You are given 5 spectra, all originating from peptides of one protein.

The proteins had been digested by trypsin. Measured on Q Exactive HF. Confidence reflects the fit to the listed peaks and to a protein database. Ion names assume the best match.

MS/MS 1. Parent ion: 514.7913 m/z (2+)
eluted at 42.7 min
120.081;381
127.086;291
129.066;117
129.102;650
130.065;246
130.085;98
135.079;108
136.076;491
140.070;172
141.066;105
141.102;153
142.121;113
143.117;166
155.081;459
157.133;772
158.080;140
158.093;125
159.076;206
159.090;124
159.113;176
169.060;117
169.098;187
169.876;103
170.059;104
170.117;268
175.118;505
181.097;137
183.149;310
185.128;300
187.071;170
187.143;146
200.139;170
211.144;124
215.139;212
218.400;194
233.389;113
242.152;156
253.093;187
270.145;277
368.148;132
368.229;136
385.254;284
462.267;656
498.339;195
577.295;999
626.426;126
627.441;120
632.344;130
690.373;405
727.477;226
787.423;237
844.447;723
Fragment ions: y1 (175.118), y4 (462.267), y5 (577.295), y6 (690.373), y7 (787.423), y8 (844.447), b2 (185.128), b3 (242.152), y1-NH3 (158.093), a2 (157.133)
Best candidate: ALGPIDSSIR 99%

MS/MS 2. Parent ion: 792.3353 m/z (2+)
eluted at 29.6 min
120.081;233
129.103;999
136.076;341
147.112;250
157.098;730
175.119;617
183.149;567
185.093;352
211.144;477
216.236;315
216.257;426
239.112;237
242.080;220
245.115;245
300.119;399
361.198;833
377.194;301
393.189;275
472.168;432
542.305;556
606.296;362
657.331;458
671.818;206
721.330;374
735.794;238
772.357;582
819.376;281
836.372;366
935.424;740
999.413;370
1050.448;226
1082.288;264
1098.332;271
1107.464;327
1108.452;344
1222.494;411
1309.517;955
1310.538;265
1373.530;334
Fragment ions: y1 (175.119), y3 (393.189), y5 (606.296), y6 (721.330), y7 (836.372), y8 (999.413), y12 (1373.530), y13^2+ (735.794), b2 (211.144), y5-CH4SO (542.305), y6-CH4SO (657.331), y7-CH4SO (772.357), y8-CH4SO (935.424), y9-CH4SO (1050.448), y10-CH4SO (1107.464), y11-CH4SO (1222.494), a2 (183.149), int(PSD) (300.119), int(PSDGD) (472.168), immonium Y (136.076)
Best candidate: LPSDGDYDDNVM[Oxidation]AR 99%

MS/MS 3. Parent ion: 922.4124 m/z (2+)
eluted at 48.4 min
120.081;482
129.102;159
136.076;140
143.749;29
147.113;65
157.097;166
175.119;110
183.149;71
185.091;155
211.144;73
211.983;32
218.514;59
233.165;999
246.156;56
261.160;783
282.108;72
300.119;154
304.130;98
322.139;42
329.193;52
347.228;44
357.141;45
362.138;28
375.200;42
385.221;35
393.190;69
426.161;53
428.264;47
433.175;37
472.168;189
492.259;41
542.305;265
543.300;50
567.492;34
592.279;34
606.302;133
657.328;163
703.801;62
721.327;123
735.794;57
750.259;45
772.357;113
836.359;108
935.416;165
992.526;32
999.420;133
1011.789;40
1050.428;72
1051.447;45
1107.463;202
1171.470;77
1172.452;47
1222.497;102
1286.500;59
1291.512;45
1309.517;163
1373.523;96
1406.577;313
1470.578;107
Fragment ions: y1 (175.119), y2 (246.156), y3 (393.190), y4 (492.259), y5 (606.302), y6 (721.327), y7 (836.359), y8 (999.420), y10 (1171.470), y11 (1286.500), y12 (1373.523), y13 (1470.578), y13^2+ (735.794), b2 (261.160), y3-CH4SO (329.193), y4-CH4SO (428.264), y5-CH4SO (542.305), y6-CH4SO (657.328), y7-CH4SO (772.357), y8-CH4SO (935.416), y10-CH4SO (1107.463), y11-CH4SO (1222.497), y13-CH4SO (1406.577), a2 (233.165), int(PS-CO) (157.097), int(LP-CO) (183.149), int(PS) (185.091), int(LP) (211.144), int(PSD-H2O) (282.108), int(PSD) (300.119), int(PSDG) (357.141), int(PSDGD) (472.168), immonium F (120.081), immonium Y (136.076)
Best candidate: IFLPSDGDYDDNVM[Oxidation]AR 99%

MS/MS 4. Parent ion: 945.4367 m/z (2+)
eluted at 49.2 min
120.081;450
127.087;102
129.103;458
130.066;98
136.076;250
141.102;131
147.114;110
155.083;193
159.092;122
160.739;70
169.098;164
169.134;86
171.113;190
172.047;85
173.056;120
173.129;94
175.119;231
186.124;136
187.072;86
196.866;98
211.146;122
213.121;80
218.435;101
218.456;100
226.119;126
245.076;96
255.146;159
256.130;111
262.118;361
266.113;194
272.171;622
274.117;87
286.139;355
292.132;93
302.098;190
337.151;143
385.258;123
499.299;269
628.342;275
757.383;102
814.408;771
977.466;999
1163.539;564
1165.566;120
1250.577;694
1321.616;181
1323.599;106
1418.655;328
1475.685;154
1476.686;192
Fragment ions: y1 (175.119), y2 (272.171), y3 (385.258), y4 (499.299), y5 (628.342), y6 (757.383), y7 (814.408), y8 (977.466), y9 (1163.539), y10 (1250.577), y11 (1321.616), y12 (1418.655), y13 (1475.685), b2 (171.113), b3 (286.139), y2-NH3 (255.146), int(GP-CO) (127.087), int(PA-CO) (141.102), int(GP) (155.083), int(PA) (169.098), int(GD) (173.056), int(EG) (187.072), int(LP) (211.146), int(GPA) (226.119), int(DE) (245.076), int(PAS) (256.130), int(SW) (274.117), int(GDE) (302.098), immonium Y (136.076), immonium W (159.092), y13 M+1 (1476.686)
Best candidate: LGDEGPASWYGEENLPR 99%

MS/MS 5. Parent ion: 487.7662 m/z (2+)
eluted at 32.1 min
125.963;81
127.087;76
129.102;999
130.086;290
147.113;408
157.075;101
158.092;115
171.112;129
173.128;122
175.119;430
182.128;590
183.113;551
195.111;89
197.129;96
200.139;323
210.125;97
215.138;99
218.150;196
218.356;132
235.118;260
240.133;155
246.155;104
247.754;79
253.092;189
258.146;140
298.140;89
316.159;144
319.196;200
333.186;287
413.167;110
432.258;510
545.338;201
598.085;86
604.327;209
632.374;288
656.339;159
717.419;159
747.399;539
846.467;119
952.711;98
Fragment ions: y1 (175.119), y2 (246.155), y3 (333.186), y4 (432.258), y5 (545.338), y6 (632.374), y7 (747.399), y8 (846.467), y1-NH3 (158.092), y3-NH3 (316.159), b2-H2O (210.125), b4-NH3 (413.167), a2 (200.139), int(VSA-H2O) (240.133), int(VSA) (258.146)
Best candidate: QVDSLVSAR 99%

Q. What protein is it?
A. FAD-linked oxidoreductase fmqD (fmqD, Q4WLW6, Aspergillus fumigatus).

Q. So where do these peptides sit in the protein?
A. IFLPSDGDYDDNVMAR (48-63), LPSDGDYDDNVMAR (50-63), QVDSLVSAR (192-200), ALGPIDSSIR (318-327), LGDEGPASWYGEENLPR (457-473).

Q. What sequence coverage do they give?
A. 10%, that is 52 of 497 residues.